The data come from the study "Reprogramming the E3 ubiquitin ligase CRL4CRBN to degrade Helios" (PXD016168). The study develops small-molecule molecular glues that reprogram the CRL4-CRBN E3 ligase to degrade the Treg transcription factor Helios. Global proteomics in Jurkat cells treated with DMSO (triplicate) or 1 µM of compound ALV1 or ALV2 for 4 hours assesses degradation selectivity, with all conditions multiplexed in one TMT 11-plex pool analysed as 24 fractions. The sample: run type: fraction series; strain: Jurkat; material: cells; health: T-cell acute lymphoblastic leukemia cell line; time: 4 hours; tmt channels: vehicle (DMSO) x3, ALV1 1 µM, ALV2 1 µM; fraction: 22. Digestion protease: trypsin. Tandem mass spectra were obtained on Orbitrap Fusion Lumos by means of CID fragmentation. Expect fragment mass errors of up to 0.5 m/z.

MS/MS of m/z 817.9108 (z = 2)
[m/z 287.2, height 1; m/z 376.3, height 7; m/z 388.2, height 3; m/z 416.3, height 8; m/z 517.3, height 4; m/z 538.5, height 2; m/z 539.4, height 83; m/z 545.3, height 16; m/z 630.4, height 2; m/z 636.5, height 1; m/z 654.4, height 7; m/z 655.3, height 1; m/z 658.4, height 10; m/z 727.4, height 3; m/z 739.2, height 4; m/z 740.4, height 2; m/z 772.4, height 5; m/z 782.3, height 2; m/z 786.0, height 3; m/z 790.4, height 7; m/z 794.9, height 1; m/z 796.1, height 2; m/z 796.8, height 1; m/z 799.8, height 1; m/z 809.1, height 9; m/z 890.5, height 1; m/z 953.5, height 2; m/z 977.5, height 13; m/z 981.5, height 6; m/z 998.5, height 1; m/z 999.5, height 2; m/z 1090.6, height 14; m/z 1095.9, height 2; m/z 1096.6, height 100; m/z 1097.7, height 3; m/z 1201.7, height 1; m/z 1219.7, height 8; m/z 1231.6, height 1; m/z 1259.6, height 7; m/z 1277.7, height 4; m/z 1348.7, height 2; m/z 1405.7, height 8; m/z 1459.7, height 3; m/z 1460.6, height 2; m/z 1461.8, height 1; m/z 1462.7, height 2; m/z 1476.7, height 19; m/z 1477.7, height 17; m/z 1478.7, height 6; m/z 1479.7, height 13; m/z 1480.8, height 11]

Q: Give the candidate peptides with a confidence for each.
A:
  (tmt)-GEELC(cam)YDYK(tmt), probability 99%

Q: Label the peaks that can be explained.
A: 287.2 is b1 | 376.3 is y1 | 388.2 is a2 | 416.3 is b2 | 517.3 is a3 | 539.4 is y2 | 545.3 is b3 | 654.4 is y3 | 655.3 is y3 13C | 658.4 is b4 | 790.4 is a5 | 809.1 is precursor-H2O^2+ | 977.5 is y5 | 981.5 is b6 | 1090.6 is y6 | 1096.6 is b7 | 1097.7 is b7 13C | 1201.7 is y7-H2O | 1219.7 is y7 | 1259.6 is b8 | 1348.7 is y8